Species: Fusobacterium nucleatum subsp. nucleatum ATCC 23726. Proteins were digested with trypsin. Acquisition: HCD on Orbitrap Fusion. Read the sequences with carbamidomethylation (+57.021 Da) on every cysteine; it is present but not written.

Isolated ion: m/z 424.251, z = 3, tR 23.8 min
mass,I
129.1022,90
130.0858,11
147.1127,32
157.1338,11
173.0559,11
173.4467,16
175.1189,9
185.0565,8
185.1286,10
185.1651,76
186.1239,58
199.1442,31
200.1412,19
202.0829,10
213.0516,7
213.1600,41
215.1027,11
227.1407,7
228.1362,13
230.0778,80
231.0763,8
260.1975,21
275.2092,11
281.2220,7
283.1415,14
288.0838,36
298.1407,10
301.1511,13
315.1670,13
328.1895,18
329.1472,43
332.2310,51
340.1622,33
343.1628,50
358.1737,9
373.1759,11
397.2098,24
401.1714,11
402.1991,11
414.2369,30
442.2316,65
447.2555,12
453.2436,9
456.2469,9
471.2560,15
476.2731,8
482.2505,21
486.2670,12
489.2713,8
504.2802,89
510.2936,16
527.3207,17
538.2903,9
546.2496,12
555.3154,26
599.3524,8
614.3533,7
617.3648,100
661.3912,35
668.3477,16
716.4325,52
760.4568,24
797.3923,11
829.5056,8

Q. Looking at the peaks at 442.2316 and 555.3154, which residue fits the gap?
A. A gap of 113.0838 fits leucine or isoleucine (L/I), residue mass 113.0841.

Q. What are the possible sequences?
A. IVDNIVIGDGKK [0.99]

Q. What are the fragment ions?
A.
| m/z | ion |
|---|---|
| 147.1127 | y1 |
| 275.2092 | y2 |
| 332.2310 | y3 |
| 447.2555 | y4 |
| 504.2802 | y5 |
| 617.3648 | y6 |
| 716.4325 | y7 |
| 213.1600 | b2 |
| 328.1895 | b3 |
| 442.2316 | b4 |
| 555.3154 | b5 |
| 129.1022 | y1-H2O |
| 130.0858 | y1-NH3 |
| 486.2670 | y5-H2O |
| 599.3524 | y6-H2O |
| 538.2903 | b5-NH3 |
| 185.1651 | a2 |
| 414.2369 | a4 |
| 527.3207 | a5 |
| 230.0778 | int. GDG |
| 301.1511 | int. DGK |
| 329.1472 | int. VDN |
| 343.1628 | int. DNI |
| 358.1737 | int. GDGK |
Apparently also in the isolation window: IGDDLVGKTDLK (3+, m/z 425.24): y2 260.1975, b4 401.1714, y4 476.2731, y6 661.3912, y7 760.4568